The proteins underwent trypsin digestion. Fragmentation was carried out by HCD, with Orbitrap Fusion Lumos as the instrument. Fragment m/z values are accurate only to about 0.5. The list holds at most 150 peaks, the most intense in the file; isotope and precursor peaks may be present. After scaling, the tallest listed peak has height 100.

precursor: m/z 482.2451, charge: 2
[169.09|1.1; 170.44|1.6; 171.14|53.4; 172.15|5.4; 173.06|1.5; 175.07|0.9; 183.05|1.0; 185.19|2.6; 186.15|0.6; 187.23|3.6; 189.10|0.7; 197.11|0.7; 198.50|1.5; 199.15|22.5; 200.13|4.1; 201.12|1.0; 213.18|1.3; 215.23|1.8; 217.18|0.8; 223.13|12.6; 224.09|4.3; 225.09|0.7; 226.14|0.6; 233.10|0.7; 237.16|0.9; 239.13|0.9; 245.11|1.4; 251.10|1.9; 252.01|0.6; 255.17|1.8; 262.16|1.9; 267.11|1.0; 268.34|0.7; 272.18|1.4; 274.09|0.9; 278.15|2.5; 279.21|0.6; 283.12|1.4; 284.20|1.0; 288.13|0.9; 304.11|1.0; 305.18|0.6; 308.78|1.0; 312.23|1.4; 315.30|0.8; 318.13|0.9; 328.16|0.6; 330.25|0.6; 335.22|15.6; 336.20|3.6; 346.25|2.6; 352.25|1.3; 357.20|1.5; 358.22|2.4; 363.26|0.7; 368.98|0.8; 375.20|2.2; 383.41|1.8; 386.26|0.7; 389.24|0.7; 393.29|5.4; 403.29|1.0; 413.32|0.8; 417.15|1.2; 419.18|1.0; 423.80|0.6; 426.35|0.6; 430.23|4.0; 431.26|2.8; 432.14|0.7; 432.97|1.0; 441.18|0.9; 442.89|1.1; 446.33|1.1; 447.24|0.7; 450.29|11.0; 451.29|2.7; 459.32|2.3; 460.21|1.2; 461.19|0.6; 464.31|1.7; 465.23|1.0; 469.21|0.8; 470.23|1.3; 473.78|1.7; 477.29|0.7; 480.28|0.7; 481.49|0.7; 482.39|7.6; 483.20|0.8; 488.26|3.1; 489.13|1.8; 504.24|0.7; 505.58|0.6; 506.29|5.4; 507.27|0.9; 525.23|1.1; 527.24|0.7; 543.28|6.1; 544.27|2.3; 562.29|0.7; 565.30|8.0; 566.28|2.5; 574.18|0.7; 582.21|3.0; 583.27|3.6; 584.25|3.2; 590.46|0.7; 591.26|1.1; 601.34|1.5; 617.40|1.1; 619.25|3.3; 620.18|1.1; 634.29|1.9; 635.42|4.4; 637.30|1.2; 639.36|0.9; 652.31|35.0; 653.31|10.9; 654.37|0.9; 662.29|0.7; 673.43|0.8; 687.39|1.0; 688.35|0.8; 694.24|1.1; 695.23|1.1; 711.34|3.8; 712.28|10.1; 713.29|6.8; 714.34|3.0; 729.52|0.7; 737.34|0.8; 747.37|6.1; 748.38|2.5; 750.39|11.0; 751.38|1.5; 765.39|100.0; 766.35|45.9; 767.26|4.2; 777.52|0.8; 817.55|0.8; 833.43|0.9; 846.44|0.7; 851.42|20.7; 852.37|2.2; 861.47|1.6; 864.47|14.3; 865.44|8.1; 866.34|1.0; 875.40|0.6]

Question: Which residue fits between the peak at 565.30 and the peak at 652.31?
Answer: Measured gap 87.01 versus residue mass 87.03: a match to serine (S).

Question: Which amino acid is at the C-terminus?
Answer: Lysine, K.

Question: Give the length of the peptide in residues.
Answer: Its length is 9 residues.

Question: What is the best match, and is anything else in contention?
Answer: VVLSDDGMK - firm, 99%

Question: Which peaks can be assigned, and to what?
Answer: y2 278.15, y3 335.22, y4 450.29, y5 565.30, y6 652.31, y7 765.39, y8 864.47, b2 199.15, y7-H2O 747.37, a2 171.14, y4 isotope 451.29, y5 isotope 566.28, y6 isotope 653.31, y7 isotope 766.35, y8 isotope 865.44

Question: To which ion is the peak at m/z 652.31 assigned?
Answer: The identity of the m/z 652.31 peak is y6: the last 6 residues (SDDGMK), charge 1+.

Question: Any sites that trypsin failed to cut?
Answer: No missed sites.